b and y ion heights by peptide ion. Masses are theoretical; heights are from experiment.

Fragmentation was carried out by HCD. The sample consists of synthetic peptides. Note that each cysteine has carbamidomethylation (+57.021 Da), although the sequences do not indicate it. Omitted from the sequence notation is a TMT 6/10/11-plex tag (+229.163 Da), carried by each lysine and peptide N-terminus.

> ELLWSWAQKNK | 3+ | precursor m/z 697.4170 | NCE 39
[359.21,100.0] (b1)
[376.28,34.0] (y1)
[424.29,14.0] (y3++)
[472.30,72.0] (b2)
[488.32,21.0] (y4++)
[490.32,34.0] (y2)
[523.84,22.0] (y5++)
[585.38,64.0] (b3)
[616.88,16.0] (y6++)
[660.40,26.0] (y7++)
[753.44,27.0] (y8++)
[771.46,18.0] (b4)
[800.97,8.0] (b9++)
[809.98,17.0] (y9++)
[847.58,8.0] (y3)
[857.99,6.0] (b10++)
[858.49,28.0] (b5)
[866.52,15.0] (y10++)
[975.64,7.0] (y4)
[1044.57,4.0] (b6)
[1046.67,8.0] (y5)
[1115.61,4.0] (b7)
[1232.75,3.0] (y6)
[1243.67,2.0] (b8)
[1319.78,2.0] (y7)

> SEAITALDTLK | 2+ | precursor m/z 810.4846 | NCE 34
[317.20,25.0] (b1)
[376.28,76.0] (y1)
[446.24,55.0] (b2)
[489.36,21.0] (y2)
[517.28,67.0] (b3)
[590.41,100.0] (y3)
[630.37,65.0] (b4)
[705.43,31.0] (y4)
[731.41,35.0] (b5)
[802.45,36.0] (b6)
[818.52,26.0] (y5)
[889.56,22.0] (y6)
[915.53,18.0] (b7)
[990.60,39.0] (y7)
[1030.56,45.0] (b8)
[1103.69,13.0] (y8)
[1131.61,10.0] (b9)
[1174.72,14.0] (y9)
[1244.69,7.0] (b10)
[1303.77,6.0] (y10)

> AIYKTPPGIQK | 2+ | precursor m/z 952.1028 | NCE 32
[301.21,13.0] (b1)
[376.28,19.0] (y1)
[414.29,21.0] (b2)
[434.78,1.0] (y6++)
[504.33,16.0] (y2)
[518.33,3.0] (b5++)
[577.35,10.0] (b3)
[617.42,3.0] (y3)
[643.90,2.0] (b8++)
[663.93,5.0] (y8++)
[674.44,4.0] (y4)
[700.44,4.0] (b9++)
[745.46,13.0] (y9++)
[764.47,5.0] (b10++)
[771.49,14.0] (y5)
[802.00,15.0] (y10++)
[868.55,100.0] (y6)
[934.61,36.0] (b4)
[969.59,23.0] (y7)
[1035.66,49.0] (b5)
[1326.85,4.0] (y8)
[1399.87,4.0] (b9)
[1489.91,8.0] (y9)
[1527.93,2.0] (b10)
[1603.00,2.0] (y10)

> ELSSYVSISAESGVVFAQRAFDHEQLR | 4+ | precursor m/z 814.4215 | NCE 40
[175.12,24.0] (y1)
[288.20,3.0] (y2)
[359.21,13.0] (b1)
[416.26,12.0] (y3)
[472.30,13.0] (b2)
[545.30,4.0] (y4)
[559.33,18.0] (b3)
[586.30,2.0] (y9++)
[646.36,75.0] (b4)
[682.36,88.0] (y5)
[685.85,3.0] (y11++)
[759.38,5.0] (y12++)
[797.39,3.0] (y6)
[808.92,12.0] (y13++)
[809.42,100.0] (b5)
[858.45,6.0] (y14++)
[886.96,14.0] (y15++)
[908.49,40.0] (b6)
[930.48,30.0] (y16++)
[944.46,4.0] (y7)
[995.00,19.0] (y17++)
[995.52,46.0] (b7)
[1015.50,9.0] (y8)
[1030.52,16.0] (y18++)
[1074.04,42.0] (y19++)
[1130.58,6.0] (y20++)
[1174.09,8.0] (y21++)

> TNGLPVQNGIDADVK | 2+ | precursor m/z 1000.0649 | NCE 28
[331.22,10.0] (b1)
[376.28,40.0] (y1)
[445.26,10.0] (b2)
[475.34,90.0] (y2)
[502.28,20.0] (b3)
[615.37,100.0] (b4)
[661.41,40.0] (y4)
[811.49,10.0] (b6)
[1338.72,10.0] (b11)
[1384.76,30.0] (y11)

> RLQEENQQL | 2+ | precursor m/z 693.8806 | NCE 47
[132.10,40.6] (y1)
[260.16,4.3] (y2)
[378.73,68.1] (b4++)
[386.27,73.9] (b1)
[443.25,85.5] (b5++)
[499.36,60.9] (b2)
[500.27,100.0] (b6++)
[564.30,36.2] (b7++)
[627.41,20.3] (b3)
[756.46,42.0] (b4)
[885.50,47.8] (b5)
[999.54,72.5] (b6)
[1127.60,11.6] (b7)

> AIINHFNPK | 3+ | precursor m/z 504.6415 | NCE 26
[237.17,7.0] (y2++)
[294.19,2.0] (y3++)
[367.72,2.0] (y4++)
[376.28,14.0] (y1)
[389.74,100.0] (b5++)
[414.29,4.0] (b2)
[436.25,10.0] (y5++)
[463.28,45.0] (b6++)
[473.33,98.0] (y2)
[520.30,77.0] (b7++)
[527.38,7.0] (b3)
[568.82,1.0] (b8++)
[587.37,65.0] (y3)
[641.42,58.0] (b4)
[734.44,26.0] (y4)
[778.48,17.0] (b5)

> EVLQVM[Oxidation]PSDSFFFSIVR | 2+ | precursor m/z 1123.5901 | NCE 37
[175.12,21.0] (y1)
[274.19,4.0] (y2)
[359.21,78.0] (b1)
[458.28,83.0] (b2)
[474.30,5.0] (y4)
[571.37,65.0] (b3)
[621.37,5.0] (y5)
[699.42,100.0] (b4)
[768.44,4.0] (y6)
[798.49,49.0] (b5)
[915.51,5.0] (y7)
[945.53,11.0] (b6)
[1002.54,50.0] (y8)
[1117.57,5.0] (y9)
[1204.60,4.0] (y10)
[1301.65,36.0] (y11)
[1448.69,3.0] (y12)

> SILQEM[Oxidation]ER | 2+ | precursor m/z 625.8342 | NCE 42
[175.12,100.0] (y1)
[304.16,28.0] (y2)
[317.20,66.0] (b1)
[430.29,84.0] (b2)
[451.20,3.0] (y3)
[543.37,97.0] (b3)
[671.43,62.0] (b4)
[800.47,44.0] (b5)
[947.51,2.0] (b6)

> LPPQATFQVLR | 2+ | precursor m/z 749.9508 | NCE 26
[175.12,6.0] (y1)
[343.25,97.0] (b1)
[440.31,4.0] (b2)
[530.30,7.0] (y9++)
[578.83,95.0] (y10++)
[662.40,1.0] (y5)
[665.42,1.0] (b4)
[736.46,1.0] (b5)
[763.45,2.0] (y6)
[834.48,2.0] (y7)
[837.50,2.0] (b6)
[962.54,1.0] (y8)
[984.57,1.0] (b7)
[1059.59,7.0] (y9)
[1112.63,2.0] (b8)
[1156.65,100.0] (y10)
[1211.70,2.0] (b9)
[1324.78,2.0] (b10)

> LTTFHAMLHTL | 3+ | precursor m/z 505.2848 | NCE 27
[132.10,13.2] (y1)
[233.15,55.4] (y2)
[370.21,9.6] (y3)
[411.72,27.7] (y7++)
[415.24,71.1] (b5++)
[450.76,67.5] (b6++)
[516.28,66.2] (b7++)
[545.35,28.9] (b3)
[572.82,91.5] (b8++)
[614.33,13.2] (y5)
[641.35,50.6] (b9++)
[685.37,37.4] (y6)
[692.42,100.0] (b4)
[1144.64,8.4] (b8)

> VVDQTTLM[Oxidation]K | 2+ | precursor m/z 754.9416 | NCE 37
[329.24,100.0] (b1)
[376.28,48.0] (y1)
[428.31,38.0] (b2)
[523.31,6.0] (y2)
[543.33,92.0] (b3)
[636.40,3.0] (y3)
[671.39,18.0] (b4)
[737.44,3.0] (y4)
[772.44,14.0] (b5)
[838.49,2.0] (y5)
[873.49,14.0] (b6)
[966.55,3.0] (y6)
[986.57,10.0] (b7)
[1081.58,2.0] (y7)
[1133.61,2.0] (b8)
[1180.64,3.0] (y8)